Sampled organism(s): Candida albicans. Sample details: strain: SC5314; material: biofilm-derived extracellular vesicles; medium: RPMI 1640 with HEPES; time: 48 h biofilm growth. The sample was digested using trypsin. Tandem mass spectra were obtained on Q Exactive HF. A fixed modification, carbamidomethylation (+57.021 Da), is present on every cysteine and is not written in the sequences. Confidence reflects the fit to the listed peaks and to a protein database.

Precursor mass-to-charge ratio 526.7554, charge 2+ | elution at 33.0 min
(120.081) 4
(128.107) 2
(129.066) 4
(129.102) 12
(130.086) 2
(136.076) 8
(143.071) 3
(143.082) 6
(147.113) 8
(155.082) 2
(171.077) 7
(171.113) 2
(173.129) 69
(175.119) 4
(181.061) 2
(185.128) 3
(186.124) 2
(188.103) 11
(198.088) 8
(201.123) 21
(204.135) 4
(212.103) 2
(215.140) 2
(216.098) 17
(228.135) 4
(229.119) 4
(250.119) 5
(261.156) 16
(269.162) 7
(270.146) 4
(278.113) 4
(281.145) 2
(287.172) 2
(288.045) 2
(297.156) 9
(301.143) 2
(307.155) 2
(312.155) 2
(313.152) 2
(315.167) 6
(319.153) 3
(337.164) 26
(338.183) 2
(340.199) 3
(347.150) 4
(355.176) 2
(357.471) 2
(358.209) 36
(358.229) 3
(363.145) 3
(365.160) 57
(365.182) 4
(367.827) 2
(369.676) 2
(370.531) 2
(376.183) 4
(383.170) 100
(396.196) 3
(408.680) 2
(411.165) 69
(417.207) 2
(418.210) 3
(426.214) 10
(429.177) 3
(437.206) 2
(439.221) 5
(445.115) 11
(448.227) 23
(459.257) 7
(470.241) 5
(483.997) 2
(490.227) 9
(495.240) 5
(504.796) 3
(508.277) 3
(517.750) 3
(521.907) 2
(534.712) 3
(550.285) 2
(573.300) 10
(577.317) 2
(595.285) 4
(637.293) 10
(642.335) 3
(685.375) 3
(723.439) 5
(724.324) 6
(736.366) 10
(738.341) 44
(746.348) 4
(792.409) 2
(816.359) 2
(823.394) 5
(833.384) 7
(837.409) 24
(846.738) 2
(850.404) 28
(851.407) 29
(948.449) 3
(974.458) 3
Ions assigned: immonium F = 120.081; y1-H2O = 129.102; y1-NH3 = 130.086; y1 = 147.113; y2-H2O = 186.124; a2 = 188.103; b2-H2O = 198.088; y2 = 204.135; b2 = 216.098; y3 = 261.156; a3 = 287.172; b3-H2O = 297.156; b3 = 315.167; y6^2 = 319.153; y7^2 = 369.676; y4 = 376.183; y5 = 490.227; parent-H2O^2 = 517.750; y6 = 637.293; y7 = 738.341; y8 = 837.409
Putative peptide: NTVTFNDGGK
Estimated probability: 0.99
Calculated monoisotopic mass: 1051.4934 Da
Cleavages seen: 8 of 9
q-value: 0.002
Organism: Candida albicans
Measured neutral mass: 1051.496 Da
Termini: one end was not made by the enzyme